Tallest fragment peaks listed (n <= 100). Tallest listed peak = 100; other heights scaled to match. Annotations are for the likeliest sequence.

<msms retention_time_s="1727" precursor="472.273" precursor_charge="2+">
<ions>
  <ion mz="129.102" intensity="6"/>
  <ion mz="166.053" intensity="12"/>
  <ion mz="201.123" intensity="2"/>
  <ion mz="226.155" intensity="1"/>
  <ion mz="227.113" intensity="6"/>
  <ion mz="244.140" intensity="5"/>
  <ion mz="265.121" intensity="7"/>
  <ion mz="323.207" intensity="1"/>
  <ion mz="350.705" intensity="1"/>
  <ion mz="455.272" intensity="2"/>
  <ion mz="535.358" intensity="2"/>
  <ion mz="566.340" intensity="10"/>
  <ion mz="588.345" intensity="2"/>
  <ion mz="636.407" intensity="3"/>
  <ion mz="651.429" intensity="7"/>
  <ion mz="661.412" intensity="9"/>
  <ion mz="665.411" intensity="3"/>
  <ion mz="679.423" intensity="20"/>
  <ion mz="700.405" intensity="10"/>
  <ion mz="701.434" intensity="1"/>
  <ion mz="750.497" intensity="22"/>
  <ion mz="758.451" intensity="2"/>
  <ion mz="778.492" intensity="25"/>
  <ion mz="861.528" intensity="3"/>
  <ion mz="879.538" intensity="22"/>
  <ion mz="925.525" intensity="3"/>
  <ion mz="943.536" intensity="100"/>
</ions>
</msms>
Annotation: 943.536 is precursor; 778.492 is b7; 750.497 is a7; 679.423 is b6; 166.053 is y1; 566.340 is b5; 700.405 is y6; 661.412 is b6-H2O; 651.429 is a6; 265.121 is y2; 227.113 is b2-NH3; 244.140 is b2; 636.407 is y6-CH4SO; 201.123 is y2-CH4SO; 535.358 is internal-PPKLV; 350.705 is y6^2; 323.207 is internal-PPK
Match: SRPPKLVM[+15.9949]
Chance of being right: 99%
Other contenders: nothing close
PTMs: oxidation on M8; Molecular formula: C41H74N12O11S; Monoisotopic mass: 942.5321 Da; Bonds covered: 4 of 7; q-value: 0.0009; Source protein: Histone-lysine N-methyltransferase 2C (KMT2C, Q8NEZ4); Species: Homo sapiens; Residues whose order the peaks leave open: S1-R2, P3-K5

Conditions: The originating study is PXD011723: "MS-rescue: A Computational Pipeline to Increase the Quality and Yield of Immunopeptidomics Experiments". Organism(s): Homo sapiens. No protease was added before measurement. Instrument: Orbitrap Fusion Lumos.